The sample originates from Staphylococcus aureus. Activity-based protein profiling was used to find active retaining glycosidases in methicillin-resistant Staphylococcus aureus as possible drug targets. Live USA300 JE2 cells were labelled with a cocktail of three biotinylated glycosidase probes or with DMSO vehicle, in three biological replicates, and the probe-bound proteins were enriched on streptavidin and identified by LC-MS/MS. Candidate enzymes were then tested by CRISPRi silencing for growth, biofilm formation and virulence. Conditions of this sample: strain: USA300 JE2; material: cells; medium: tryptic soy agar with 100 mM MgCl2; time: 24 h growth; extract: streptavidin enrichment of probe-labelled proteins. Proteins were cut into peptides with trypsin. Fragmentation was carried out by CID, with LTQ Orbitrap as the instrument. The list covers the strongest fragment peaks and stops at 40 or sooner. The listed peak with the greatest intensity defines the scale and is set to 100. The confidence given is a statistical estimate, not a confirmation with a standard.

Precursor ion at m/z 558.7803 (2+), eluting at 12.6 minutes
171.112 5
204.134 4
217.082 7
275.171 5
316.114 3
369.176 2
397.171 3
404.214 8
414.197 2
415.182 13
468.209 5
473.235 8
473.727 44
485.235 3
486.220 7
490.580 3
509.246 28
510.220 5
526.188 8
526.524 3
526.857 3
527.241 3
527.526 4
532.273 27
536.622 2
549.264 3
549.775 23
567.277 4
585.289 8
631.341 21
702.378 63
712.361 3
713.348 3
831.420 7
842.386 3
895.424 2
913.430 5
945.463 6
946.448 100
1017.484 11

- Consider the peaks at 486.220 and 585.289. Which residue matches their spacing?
  They sit 99.069 apart, and that matches valine (V) (residue mass 99.068).

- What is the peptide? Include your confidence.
  VAN(+0.98)EAVQEAGK (near certain)

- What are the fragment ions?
  b2	171.112
y2	204.134
y3	275.171
int. AN(+0.98)E	316.114
b4-H2O	397.171
y4	404.214
b4	415.182
b5-H2O	468.209
y9^2	473.727
b5	486.220
y10^2	509.246
y5	532.273
precursor-H2O^2	549.775
b6-H2O	567.277
b6	585.289
y6	631.341
y7	702.378
b7	713.348
y8	831.420
b8	842.386
b9-H2O	895.424
b9	913.430
y9	946.448
y10	1017.484